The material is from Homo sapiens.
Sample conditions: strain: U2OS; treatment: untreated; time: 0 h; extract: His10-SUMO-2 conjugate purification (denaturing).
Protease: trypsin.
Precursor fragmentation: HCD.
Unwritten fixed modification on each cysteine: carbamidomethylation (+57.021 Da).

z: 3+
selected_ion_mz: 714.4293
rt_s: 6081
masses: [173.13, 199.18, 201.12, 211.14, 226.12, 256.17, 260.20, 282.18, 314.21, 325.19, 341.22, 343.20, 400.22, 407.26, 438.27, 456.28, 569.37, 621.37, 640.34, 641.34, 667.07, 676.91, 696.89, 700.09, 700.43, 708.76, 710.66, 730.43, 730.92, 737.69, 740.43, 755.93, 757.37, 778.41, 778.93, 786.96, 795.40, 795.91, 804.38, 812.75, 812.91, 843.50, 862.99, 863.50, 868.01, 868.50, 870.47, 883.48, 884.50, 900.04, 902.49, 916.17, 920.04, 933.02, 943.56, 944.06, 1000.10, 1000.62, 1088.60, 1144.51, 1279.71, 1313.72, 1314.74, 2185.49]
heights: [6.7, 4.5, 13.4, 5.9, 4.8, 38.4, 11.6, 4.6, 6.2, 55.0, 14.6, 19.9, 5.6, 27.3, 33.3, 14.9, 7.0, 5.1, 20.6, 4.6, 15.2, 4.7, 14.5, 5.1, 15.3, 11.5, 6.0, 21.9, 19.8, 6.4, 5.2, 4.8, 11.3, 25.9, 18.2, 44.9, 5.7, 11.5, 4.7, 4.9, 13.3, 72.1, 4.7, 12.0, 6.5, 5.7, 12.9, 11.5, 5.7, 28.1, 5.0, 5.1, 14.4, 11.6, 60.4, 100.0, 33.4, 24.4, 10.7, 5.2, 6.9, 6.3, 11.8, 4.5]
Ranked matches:
1) (carb)-VLSILISRKPEQIVDFLK | 99%
Molecular formula: C99H169N25O27; Share of listed intensity explained: 65%; Bonds covered: 10 of 17; Protein: Serine/threonine-protein phosphatase 6 regulatory subunit 3 (PPP6R3, Q5H9R7); Order taken from the database: S7-K9, P10-I13, V14-D15, L17-K18
Identified fragments:
m/z 944.06: y16++ isotope
m/z 843.50: y14++
m/z 943.56: y16++
m/z 325.19: b3-H2O
m/z 786.96: y13++
m/z 256.17: b2
m/z 1000.10: y17++
m/z 438.27: b4-H2O
m/z 900.04: y15++
m/z 407.26: y3
m/z 730.43: y12++
m/z 343.20: b3
m/z 667.07: y17+++
m/z 456.28: b4
m/z 341.22: QIV internal
m/z 201.12: LS internal
m/z 260.20: y2
m/z 933.02: b16-NH3++
m/z 708.76: precursor-NH3+++
m/z 1088.60: y9
m/z 569.37: b5
m/z 173.13: LS-CO internal
m/z 868.01: b15++
m/z 314.21: LSI internal
m/z 621.37: y5